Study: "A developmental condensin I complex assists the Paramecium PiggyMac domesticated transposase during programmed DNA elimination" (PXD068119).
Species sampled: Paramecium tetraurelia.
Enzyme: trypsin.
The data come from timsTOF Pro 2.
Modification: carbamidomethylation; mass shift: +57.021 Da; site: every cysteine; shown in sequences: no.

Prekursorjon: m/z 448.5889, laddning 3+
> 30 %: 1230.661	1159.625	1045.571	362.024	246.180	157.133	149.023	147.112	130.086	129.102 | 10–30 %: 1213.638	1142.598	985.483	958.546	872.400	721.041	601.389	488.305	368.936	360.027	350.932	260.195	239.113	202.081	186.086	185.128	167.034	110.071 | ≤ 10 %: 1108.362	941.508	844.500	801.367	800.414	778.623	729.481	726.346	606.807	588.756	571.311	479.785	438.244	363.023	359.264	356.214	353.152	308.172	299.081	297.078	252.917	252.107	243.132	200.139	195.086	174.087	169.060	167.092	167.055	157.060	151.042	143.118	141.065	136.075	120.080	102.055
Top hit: LANSNDKLEIVK, near certain, 99%
Modified residues: none
Molecular formula: C58H102N16O20
Calculated mass: 1342.7456 Da
Precursor error: -0.6 ppm
Matched intensity: 58%
Cleavages seen: 9 of 11
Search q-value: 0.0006
Organism: Paramecium tetraurelia
Residues whose order the peaks leave open: N3-S4, N5-D6
Fragment ions:
147.112,y1
246.180,y2
359.264,y3
488.305,y4
601.389,y5
729.481,y6
958.546,y8
479.785,y8++
1159.625,y10
1230.661,y11
185.128,b2
985.483,b9
129.102,y1-H2O
130.086,y1-NH3
1142.598,y10-NH3
571.311,y10-H2O++
1213.638,y11-NH3
157.133,a2
174.087,internal NS-CO
186.086,internal AN
202.081,internal NS
243.132,internal LE
356.214,internal LEI
102.055,imm(E)